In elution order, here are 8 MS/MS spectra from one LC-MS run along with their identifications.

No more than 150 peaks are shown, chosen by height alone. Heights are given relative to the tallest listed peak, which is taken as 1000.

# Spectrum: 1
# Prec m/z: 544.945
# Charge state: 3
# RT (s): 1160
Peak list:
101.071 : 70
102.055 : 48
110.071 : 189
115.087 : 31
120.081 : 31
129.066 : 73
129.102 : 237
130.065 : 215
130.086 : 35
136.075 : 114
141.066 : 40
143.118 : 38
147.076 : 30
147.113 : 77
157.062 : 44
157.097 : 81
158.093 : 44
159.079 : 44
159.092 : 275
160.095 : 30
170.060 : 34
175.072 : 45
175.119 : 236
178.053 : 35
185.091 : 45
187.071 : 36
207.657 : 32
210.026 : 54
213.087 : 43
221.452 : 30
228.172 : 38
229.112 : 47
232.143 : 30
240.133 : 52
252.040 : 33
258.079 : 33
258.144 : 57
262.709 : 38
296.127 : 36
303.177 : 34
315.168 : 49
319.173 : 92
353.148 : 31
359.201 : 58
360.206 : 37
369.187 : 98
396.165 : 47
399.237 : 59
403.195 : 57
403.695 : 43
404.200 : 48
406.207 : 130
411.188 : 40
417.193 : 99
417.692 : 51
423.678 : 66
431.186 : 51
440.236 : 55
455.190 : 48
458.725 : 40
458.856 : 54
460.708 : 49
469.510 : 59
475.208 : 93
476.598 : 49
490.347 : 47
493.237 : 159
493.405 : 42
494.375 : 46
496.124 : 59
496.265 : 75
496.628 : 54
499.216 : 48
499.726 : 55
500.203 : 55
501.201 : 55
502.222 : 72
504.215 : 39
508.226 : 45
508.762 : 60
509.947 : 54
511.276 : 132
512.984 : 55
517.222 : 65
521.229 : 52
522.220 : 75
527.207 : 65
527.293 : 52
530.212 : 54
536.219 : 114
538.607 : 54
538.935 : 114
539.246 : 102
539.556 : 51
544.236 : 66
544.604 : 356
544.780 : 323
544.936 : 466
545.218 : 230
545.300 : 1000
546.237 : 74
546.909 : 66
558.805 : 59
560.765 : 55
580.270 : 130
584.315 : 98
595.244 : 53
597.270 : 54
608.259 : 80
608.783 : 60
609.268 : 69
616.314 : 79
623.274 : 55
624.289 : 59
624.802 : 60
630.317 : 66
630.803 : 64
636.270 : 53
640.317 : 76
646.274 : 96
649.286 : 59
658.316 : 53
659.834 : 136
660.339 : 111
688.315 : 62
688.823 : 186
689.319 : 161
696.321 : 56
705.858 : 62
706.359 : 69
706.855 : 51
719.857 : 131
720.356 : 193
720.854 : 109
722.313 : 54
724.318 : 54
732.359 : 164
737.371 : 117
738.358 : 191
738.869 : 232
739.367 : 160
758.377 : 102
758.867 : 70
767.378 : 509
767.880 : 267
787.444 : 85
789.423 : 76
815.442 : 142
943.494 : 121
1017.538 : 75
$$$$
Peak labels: 175.119 y1, 789.423 y6, 1017.538 y8, 558.805 y9++, 616.314 y10++, 659.834 y11++, 738.869 y13++, 767.378 y14++, 157.097 b2, 315.168 b4, 517.222 b6, 158.093 y1-NH3, 758.377 y14-H2O++, 758.867 y14-NH3++, 499.216 b6-H2O, 129.102 a2, 538.935 prec-H2O+++, 102.055 E immonium, 660.339 y11++ iso1, 739.367 y13++ iso1, 767.880 y14++ iso1
Call: VGGTSDVEVNEKKDR [0.99]

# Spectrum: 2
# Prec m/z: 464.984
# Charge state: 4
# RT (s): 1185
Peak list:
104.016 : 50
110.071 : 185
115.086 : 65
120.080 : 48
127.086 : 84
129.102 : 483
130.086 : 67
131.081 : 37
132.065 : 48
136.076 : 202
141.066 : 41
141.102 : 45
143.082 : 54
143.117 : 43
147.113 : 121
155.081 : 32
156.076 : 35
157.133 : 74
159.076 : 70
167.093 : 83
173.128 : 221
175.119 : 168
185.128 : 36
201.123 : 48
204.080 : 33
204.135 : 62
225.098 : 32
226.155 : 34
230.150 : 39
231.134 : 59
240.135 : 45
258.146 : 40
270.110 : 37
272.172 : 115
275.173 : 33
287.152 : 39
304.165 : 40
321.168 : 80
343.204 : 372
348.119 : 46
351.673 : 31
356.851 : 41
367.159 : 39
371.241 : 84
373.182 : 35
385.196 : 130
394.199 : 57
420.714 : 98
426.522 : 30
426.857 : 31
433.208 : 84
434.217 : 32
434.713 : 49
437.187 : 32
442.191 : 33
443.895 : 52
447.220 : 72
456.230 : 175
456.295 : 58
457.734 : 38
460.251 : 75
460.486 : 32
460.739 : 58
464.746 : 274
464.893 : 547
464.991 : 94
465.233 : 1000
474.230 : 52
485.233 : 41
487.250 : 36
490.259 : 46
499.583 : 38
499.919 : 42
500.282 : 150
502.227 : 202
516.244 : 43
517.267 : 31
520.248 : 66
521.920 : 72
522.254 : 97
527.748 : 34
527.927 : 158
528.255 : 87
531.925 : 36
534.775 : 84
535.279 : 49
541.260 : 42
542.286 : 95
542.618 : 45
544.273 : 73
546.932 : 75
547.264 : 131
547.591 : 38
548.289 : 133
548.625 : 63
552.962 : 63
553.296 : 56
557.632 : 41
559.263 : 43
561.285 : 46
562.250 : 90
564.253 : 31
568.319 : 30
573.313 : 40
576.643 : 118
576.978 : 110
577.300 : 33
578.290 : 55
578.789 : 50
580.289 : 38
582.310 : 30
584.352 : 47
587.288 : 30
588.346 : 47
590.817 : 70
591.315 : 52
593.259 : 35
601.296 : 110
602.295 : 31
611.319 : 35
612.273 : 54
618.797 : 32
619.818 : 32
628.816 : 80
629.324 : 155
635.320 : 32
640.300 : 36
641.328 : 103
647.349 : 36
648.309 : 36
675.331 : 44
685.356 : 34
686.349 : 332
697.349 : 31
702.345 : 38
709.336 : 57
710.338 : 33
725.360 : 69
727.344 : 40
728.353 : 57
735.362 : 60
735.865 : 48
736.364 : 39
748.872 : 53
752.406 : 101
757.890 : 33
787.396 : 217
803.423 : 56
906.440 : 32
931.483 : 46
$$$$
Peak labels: 175.119 y1, 304.165 y2, 433.208 y3, 562.250 y4, 675.331 y5, 803.423 y6, 931.483 y7, 534.775 y8++, 356.851 y8+++, 578.290 y9++, 628.816 y10++, 373.182 b3, 502.227 b4, 601.296 b5, 702.345 b6, 351.673 b6++, 527.748 b9++, 457.734 y7-NH3++, 619.818 y10-H2O++, 474.230 a4, 460.486 prec-H2O++++, 110.071 H immonium, 460.739 prec-H2O++++ iso1, 535.279 y8++ iso1, 578.789 y9++ iso1, 602.295 b5 iso1
Call: TRDEVTSHQKLEEER [0.99]

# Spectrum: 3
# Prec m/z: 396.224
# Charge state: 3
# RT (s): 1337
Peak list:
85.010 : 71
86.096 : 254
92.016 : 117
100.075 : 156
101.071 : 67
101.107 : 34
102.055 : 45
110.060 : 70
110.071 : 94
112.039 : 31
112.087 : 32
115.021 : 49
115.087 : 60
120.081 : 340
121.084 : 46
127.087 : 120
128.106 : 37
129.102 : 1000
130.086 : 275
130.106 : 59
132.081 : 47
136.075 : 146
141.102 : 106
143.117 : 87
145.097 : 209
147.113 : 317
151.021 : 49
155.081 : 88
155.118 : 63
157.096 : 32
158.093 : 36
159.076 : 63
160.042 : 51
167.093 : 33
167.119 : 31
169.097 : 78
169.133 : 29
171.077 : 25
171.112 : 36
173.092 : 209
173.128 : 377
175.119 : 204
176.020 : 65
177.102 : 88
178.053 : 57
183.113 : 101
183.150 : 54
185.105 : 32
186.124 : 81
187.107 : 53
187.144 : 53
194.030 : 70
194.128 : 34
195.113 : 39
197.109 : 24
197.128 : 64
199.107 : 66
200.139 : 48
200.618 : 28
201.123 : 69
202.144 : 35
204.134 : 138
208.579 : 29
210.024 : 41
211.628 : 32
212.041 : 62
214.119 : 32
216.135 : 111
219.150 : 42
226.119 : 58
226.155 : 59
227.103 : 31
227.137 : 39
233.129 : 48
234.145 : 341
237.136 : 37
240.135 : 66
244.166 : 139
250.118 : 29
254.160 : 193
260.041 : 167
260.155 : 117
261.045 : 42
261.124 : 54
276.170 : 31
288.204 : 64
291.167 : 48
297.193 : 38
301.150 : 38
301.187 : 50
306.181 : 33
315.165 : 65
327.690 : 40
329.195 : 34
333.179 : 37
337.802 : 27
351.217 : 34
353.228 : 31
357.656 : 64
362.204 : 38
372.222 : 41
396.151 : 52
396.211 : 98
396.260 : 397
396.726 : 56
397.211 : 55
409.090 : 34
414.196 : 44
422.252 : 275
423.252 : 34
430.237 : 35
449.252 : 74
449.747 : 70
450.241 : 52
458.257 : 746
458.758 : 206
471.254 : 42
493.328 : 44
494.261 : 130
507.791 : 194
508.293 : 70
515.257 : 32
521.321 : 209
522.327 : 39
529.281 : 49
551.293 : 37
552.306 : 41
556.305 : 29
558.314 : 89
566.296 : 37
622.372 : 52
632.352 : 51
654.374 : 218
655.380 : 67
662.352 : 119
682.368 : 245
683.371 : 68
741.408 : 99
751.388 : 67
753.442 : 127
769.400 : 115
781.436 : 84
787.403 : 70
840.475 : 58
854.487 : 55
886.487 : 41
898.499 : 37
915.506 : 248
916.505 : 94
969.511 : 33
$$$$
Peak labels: 147.113 y1, 234.145 y2, 199.107 y3++, 494.261 y4, 662.352 y6, 915.506 y8, 458.257 y8++, 507.791 y9++, 558.314 y10++, 173.092 b2, 622.372 b6, 129.102 y1-H2O, 130.086 y1-NH3, 216.135 y2-H2O, 449.252 y8-H2O++, 449.747 y8-NH3++, 155.081 b2-H2O, 145.097 a2, 244.166 a3, 351.217 int. PRP, 353.228 int. VPR, 422.252 int. PRPA, 682.368 int. PRPAPY, 101.107 K immonium, 112.087 R-NH3 immonium, 136.075 Y immonium, 130.106 y1-H2O iso1, 423.252 int. PRPA iso1, 458.758 y8++ iso1, 508.293 y9++ iso1, 683.371 int. PRPAPY iso1, 916.505 y8 iso1
Call: ATVPRPAPYSK [0.99]

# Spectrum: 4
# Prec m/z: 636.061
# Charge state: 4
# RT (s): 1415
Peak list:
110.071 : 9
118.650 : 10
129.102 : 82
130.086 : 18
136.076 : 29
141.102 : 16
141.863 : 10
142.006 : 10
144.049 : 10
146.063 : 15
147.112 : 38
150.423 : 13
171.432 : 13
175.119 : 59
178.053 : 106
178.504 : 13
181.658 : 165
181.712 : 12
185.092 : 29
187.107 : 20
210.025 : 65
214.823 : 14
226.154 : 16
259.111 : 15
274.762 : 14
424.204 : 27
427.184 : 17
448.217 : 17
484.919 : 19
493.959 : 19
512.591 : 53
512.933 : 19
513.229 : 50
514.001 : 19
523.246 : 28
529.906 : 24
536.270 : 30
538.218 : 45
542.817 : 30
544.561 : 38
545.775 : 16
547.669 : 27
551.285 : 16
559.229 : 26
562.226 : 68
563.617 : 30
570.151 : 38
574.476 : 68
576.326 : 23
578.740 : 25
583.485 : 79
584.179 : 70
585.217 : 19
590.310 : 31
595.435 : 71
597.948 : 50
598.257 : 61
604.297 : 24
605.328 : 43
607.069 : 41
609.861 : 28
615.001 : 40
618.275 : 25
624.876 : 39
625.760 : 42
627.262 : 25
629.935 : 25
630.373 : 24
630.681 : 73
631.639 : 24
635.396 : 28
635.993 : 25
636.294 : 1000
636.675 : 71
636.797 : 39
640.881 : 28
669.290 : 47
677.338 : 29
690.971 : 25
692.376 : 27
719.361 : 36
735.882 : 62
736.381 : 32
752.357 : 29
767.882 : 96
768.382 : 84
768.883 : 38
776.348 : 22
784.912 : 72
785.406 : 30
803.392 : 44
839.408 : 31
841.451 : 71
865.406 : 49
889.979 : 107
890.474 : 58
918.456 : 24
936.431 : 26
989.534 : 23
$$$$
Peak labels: 147.112 y1, 719.361 y12++, 767.882 y13++, 803.392 y14++, 185.092 b2, 513.229 b6, 865.406 b10, 936.431 b11, 129.102 y1-H2O, 130.086 y1-NH3, 735.882 y13-CH4SO++, 776.348 b9-H2O, 736.381 y13-CH4SO++ iso1, 768.382 y13++ iso1, 768.883 y13++ iso2
Call: SPAGAEPPSAAAPSGREM(+15.99)ENKETLK [0.90]

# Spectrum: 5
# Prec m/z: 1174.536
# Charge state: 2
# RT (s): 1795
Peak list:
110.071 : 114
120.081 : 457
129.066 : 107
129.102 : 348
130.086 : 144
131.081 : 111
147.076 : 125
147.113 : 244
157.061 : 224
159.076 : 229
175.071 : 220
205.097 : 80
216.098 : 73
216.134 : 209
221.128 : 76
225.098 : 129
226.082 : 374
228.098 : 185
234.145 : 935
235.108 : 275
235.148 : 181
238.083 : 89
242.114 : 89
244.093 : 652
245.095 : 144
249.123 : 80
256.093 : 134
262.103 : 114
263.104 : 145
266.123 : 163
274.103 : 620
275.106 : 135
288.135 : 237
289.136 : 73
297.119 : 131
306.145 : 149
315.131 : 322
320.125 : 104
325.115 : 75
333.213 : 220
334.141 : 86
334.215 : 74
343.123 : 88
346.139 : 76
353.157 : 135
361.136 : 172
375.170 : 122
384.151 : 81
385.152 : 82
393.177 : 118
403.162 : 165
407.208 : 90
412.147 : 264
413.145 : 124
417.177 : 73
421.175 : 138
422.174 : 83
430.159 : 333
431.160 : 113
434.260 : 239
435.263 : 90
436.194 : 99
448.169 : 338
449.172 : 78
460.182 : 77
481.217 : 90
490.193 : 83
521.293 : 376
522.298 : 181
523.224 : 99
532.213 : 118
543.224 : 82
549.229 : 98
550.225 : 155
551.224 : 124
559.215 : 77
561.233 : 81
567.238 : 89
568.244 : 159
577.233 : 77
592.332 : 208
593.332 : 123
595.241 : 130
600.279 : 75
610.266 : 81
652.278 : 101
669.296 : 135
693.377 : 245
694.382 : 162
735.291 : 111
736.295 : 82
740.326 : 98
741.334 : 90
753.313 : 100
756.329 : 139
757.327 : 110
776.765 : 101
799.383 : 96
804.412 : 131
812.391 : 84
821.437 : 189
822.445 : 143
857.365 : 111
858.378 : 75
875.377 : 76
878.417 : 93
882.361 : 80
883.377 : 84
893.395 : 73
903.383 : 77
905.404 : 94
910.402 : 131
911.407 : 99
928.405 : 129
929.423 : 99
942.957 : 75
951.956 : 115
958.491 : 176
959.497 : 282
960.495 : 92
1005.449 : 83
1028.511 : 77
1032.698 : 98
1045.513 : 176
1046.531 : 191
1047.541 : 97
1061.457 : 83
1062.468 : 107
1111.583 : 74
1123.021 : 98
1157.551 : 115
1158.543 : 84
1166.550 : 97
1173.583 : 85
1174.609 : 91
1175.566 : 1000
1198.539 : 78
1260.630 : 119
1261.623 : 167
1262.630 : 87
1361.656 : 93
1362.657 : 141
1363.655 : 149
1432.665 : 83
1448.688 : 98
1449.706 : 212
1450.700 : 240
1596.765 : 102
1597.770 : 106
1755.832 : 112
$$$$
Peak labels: 147.113 y1, 234.145 y2, 333.213 y3, 434.260 y4, 521.293 y5, 592.332 y6, 693.377 y7, 821.437 y8, 958.491 y9, 1045.513 y10, 1260.630 y12, 1361.656 y13, 1448.688 y14, 175.071 b2, 262.103 b3, 448.169 b5, 595.241 b6, 753.313 b8, 129.102 y1-H2O, 130.086 y1-NH3, 216.134 y2-H2O, 804.412 y8-NH3, 1028.511 y10-NH3, 157.061 b2-H2O, 244.093 b3-H2O, 315.131 b4-H2O, 430.159 b5-H2O, 577.233 b6-H2O, 735.291 b8-H2O, 882.361 b9-H2O, 147.076 a2, 567.238 a6, 131.081 int. SA-CO, 159.076 int. SA, 205.097 int. FG, 216.098 int. SQ, 221.128 int. TF-CO, 225.098 int. SH, 235.108 int. FS, 249.123 int. TF, 256.093 int. SAD-H2O, 263.104 int. DF, 266.123 int. HQ, 274.103 int. SAD, 288.135 int. FGT-H2O, 306.145 int. FGT, 320.125 int. DFG, 334.141 int. ADF, 353.157 int. QSH, 361.136 int. SSAD, 393.177 int. GTFS, 421.175 int. SADF, 481.217 int. QSHQ, 110.071 H immonium, 120.081 F immonium, 235.148 y2 iso1, 245.095 b3-H2O iso1, 275.106 int. SAD iso1, 289.136 int. FGT-H2O iso1, 334.215 y3 iso1, 422.174 int. SADF iso1, 431.160 b5-H2O iso1, 435.263 y4 iso1, 449.172 b5 iso1, 522.298 y5 iso1, 593.332 y6 iso1, 694.382 y7 iso1, 736.295 b8-H2O iso1, 822.445 y8 iso1, 1261.623 y12 iso1, 1262.630 y12 iso2, 1362.657 y13 iso1, 1363.655 y13 iso2
Call: SSSADFGTFSTSQSHQTASTVSK [0.99]

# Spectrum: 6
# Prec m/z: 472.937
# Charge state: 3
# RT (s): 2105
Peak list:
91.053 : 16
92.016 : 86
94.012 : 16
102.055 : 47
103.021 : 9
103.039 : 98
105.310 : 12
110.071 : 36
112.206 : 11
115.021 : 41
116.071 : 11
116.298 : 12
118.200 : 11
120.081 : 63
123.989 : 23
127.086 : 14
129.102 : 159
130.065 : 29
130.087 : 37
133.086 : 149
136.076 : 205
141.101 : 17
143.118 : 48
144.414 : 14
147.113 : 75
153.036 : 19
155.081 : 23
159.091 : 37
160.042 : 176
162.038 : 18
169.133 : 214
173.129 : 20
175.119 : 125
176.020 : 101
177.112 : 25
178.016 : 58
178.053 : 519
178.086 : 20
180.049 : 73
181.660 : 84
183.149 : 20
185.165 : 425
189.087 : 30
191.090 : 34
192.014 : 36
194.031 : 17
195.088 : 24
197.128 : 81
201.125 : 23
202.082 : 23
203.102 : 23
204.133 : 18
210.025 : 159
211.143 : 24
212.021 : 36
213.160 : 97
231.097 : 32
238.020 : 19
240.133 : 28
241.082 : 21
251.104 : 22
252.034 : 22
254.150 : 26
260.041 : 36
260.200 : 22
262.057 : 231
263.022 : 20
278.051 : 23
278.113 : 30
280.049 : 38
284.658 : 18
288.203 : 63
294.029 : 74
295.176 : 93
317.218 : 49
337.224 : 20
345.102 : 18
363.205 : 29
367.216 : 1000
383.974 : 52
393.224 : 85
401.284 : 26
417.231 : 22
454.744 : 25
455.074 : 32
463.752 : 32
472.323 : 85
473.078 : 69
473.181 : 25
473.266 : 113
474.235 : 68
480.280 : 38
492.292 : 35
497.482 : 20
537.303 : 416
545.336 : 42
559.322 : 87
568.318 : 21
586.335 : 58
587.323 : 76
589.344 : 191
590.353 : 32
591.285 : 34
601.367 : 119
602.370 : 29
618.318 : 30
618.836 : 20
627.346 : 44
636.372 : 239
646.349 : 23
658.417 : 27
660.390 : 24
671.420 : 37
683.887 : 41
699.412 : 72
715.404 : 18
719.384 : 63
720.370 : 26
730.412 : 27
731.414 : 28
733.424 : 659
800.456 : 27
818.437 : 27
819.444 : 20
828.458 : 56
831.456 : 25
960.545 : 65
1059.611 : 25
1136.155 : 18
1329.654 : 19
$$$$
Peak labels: 175.119 y1, 393.224 y3, 492.292 y4, 589.344 y5, 295.176 y5++, 586.335 b5, 699.412 b6, 828.458 b7, 127.086 b2-NH3++, 568.318 b5-H2O, 454.744 b8-NH3++, 671.420 a6, 102.055 E immonium, 120.081 F immonium
Call: LRQTSLEPVAFR [0.90]
Likely also present: LVPVGYGIK/2 at m/z 473.29, with 147.113 y1, 213.160 b2, 317.218 y3, 480.280 y4, 537.303 y5, 636.372 y6, 733.424 y7

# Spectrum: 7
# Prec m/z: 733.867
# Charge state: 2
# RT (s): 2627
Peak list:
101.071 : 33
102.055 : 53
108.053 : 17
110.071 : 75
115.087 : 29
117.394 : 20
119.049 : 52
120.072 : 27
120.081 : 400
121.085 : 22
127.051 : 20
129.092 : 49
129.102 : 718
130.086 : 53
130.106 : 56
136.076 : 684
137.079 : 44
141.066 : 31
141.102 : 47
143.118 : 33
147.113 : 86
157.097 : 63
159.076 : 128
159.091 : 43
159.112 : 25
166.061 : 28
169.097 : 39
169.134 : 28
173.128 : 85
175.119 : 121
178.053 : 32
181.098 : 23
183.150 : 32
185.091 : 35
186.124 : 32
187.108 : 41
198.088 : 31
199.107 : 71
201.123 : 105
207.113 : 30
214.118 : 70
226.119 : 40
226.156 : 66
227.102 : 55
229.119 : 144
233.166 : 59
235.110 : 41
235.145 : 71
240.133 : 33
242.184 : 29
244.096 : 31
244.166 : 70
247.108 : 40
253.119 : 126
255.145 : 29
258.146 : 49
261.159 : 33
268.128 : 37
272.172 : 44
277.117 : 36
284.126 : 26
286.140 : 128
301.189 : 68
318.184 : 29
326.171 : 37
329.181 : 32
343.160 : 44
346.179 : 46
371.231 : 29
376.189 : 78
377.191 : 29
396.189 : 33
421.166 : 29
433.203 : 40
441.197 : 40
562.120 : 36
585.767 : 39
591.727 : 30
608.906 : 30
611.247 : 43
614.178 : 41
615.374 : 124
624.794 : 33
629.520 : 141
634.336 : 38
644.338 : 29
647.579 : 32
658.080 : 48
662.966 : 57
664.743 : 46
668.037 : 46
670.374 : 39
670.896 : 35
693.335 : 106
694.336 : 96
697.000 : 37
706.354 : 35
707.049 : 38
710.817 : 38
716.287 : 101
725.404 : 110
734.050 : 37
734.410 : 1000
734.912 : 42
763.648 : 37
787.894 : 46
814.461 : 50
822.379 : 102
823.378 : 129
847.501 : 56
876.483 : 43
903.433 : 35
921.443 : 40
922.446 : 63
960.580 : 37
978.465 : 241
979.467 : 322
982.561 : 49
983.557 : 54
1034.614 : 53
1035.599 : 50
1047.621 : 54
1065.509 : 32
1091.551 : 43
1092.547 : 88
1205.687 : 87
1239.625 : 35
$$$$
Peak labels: 175.119 y1, 272.172 y2, 693.335 y6, 822.379 y7, 921.443 y8, 978.465 y9, 1091.551 y10, 229.119 b2, 376.189 b3, 255.145 y2-NH3, 903.433 y8-H2O, 201.123 a2, 268.128 int. GVE-H2O, 286.140 int. GVE, 318.184 int. FIG, 343.160 int. GVEG, 102.055 E immonium, 120.081 F immonium, 136.076 Y immonium, 121.085 F immonium iso1, 137.079 Y immonium iso1, 377.191 b3 iso1, 694.336 y6 iso1
Call: LDFIGVEGSNYPR [0.99]

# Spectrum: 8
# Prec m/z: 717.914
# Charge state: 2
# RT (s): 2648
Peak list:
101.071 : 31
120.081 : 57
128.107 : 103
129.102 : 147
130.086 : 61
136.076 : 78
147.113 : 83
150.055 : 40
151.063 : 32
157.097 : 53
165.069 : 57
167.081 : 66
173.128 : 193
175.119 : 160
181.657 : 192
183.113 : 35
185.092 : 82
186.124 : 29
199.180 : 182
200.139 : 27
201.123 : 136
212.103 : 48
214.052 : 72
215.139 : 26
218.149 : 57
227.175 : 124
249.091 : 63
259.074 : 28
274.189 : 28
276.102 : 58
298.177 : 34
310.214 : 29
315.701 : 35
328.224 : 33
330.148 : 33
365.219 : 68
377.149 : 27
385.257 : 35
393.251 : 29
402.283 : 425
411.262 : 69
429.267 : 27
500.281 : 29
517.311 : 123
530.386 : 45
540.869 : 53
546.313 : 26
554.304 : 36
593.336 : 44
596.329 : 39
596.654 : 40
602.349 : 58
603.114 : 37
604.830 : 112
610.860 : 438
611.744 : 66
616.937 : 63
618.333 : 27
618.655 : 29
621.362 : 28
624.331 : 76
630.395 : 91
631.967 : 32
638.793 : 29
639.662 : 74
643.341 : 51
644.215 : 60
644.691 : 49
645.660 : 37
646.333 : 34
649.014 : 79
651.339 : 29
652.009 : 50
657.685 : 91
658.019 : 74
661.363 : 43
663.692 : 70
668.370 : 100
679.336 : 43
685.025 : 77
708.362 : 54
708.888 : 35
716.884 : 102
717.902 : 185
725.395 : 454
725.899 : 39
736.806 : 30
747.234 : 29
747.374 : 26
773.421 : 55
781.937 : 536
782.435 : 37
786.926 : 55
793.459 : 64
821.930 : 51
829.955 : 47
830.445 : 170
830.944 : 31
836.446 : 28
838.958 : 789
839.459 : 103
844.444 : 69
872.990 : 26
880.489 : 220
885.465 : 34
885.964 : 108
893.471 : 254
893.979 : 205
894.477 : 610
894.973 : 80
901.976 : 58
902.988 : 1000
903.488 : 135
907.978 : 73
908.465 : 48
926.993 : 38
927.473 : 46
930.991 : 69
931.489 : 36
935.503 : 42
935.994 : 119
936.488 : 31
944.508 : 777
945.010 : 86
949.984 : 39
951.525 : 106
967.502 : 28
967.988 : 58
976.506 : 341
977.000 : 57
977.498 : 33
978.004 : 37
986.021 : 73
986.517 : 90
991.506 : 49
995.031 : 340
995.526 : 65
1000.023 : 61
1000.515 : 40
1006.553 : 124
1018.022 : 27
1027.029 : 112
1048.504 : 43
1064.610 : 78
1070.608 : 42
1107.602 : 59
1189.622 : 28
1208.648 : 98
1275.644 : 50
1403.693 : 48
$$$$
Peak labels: 147.113 y1, 218.149 y2, 365.219 y3, 593.336 y5, 708.362 y6, 836.446 y7, 893.471 y8, 1006.553 y9, 1107.602 y10, 554.304 y10++, 1208.648 y11, 604.830 y11++, 661.363 y12++, 227.175 b2, 328.224 b3, 429.267 b4, 1070.608 b10, 129.102 y1-H2O, 130.086 y1-NH3, 200.139 y2-H2O, 201.123 y2-NH3, 310.214 b3-H2O, 411.262 b4-H2O, 199.180 a2, 120.081 F immonium
Call: LLTTIGKDLDFAK [0.90]

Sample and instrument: Organism: Mus musculus. Recorded for this sample: material: keratinocytes; genotype: Cre-inducible TurboID-MAP3K1 transgenic. Digestion protease: trypsin. Instrument: Orbitrap Eclipse (fragmentation by HCD).